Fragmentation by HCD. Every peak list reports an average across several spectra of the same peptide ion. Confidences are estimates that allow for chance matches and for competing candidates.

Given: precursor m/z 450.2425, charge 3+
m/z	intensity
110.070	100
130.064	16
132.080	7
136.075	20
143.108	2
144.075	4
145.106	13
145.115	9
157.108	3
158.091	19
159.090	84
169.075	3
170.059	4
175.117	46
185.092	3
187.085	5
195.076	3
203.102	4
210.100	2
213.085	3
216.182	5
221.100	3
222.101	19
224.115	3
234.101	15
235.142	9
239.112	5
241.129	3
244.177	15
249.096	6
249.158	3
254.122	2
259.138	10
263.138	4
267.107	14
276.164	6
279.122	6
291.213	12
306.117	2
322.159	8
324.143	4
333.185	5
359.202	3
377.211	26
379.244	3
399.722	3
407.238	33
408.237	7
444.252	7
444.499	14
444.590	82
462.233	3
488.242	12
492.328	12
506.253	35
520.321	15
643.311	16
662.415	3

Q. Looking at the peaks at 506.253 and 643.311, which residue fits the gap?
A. Measured gap 137.058 versus residue mass 137.059: a match to histidine (H).

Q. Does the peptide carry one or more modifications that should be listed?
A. Yes. Present: an iTRAQ 4-plex tag on the N-terminus.

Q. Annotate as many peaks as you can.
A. 110.070 -> H immonium, 159.090 -> W immonium, 175.117 -> y1, 506.253 -> y4, 407.238 -> b2, 377.211 -> y3, 136.075 -> Y immonium, 158.091 -> y1-NH3, 643.311 -> y5, 520.321 -> b3, 244.177 -> b1, 267.107 -> int HE, 145.106 -> intact tag, 488.242 -> y4-H2O, 492.328 -> a3, 259.138 -> y2-NH3, 322.159 -> y5^2+, 408.237 -> b2 isotope, 249.096 -> int HE-H2O, 276.164 -> y2, 239.112 -> int HE-CO, 216.182 -> a1, 324.143 -> int WH, 203.102 -> int TT, 185.092 -> int TT-H2O, 157.108 -> y1-H2O, 379.244 -> a2, 359.202 -> y3-H2O

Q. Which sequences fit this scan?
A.
  (itraq4)-VYLWHETTR, 0.99

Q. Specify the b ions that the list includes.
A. b1, b2 and b3.

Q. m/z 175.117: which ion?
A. The signal at m/z 175.117 is annotated y1: the last residue (R), charge 1+.